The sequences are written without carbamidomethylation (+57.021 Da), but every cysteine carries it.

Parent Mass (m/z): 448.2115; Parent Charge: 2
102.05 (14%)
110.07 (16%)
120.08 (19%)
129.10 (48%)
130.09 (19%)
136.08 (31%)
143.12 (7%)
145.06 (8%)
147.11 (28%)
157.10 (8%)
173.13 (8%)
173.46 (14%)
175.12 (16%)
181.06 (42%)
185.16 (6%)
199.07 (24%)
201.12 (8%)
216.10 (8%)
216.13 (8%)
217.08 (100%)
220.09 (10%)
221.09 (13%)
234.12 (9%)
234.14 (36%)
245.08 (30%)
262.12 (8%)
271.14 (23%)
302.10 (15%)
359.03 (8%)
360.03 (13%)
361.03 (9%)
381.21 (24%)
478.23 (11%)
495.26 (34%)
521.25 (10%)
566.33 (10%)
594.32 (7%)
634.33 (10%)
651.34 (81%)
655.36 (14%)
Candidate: DEGVNFSK
Certainty: very strong, 99%
Modifications: none | Formula: C38H58N10O15 | Monoisotopic mass: 894.4083 Da | Precursor error: +0.2 ppm | Backbone bonds with an ion: 6 of 7 | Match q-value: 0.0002 | Order taken from the database: D1-E2
Annotation: 147.11 (y1+), 234.14 (y2+), 381.21 (y3+), 495.26 (y4+), 594.32 (y5+), 651.34 (y6+), 245.08 (b2+), 302.10 (b3+), 129.10 (y1-H2O+), 130.09 (y1-NH3+), 216.13 (y2-H2O+), 478.23 (y4-NH3+), 217.08 (a2+), 157.10 (int GV), 234.12 (int NF-CO), 262.12 (int NF), 271.14 (int GVN), 102.05 (imm(E)), 120.08 (imm(F))

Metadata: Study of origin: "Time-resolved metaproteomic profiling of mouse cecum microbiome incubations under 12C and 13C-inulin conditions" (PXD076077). Peptides were generated by digestion with trypsin. Run on Orbitrap Fusion, fragmented with HCD.